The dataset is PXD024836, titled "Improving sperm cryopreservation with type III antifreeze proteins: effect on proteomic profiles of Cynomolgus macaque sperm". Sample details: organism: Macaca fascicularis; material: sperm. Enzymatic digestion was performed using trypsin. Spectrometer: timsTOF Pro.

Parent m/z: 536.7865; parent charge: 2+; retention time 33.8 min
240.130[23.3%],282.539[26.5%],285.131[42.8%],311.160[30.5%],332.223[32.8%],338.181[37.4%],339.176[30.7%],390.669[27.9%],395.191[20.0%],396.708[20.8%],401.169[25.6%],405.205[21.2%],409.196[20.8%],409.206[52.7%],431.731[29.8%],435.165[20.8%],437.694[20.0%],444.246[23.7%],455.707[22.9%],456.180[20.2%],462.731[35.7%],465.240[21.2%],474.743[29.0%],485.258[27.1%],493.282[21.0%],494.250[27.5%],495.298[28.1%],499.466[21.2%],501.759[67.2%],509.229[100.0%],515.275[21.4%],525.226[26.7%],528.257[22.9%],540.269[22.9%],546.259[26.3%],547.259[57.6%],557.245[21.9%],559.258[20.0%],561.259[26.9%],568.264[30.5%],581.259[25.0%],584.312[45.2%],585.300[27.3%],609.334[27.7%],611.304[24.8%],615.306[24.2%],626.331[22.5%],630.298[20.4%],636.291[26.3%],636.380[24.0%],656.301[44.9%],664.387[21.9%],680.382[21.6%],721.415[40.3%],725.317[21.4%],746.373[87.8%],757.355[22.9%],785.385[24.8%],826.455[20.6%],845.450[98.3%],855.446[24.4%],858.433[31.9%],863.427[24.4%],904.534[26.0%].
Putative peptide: NLVTVHFDK
Est. probability: 95%
Molecular formula: C49H77N13O14; Calculated mass: 1071.5713 Da; Precursor error: -12.0 ppm; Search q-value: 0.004; Precursor neutral mass: 1071.558 Da; Cleavage: one end was not made by the enzyme; Order taken from the database: N1-L2, T4-V5, F7-K9
Ion assignments: y3 409.206, y4-18 528.257, y4 546.259, a6 636.380, b6 664.387, y6 746.373, y7 845.450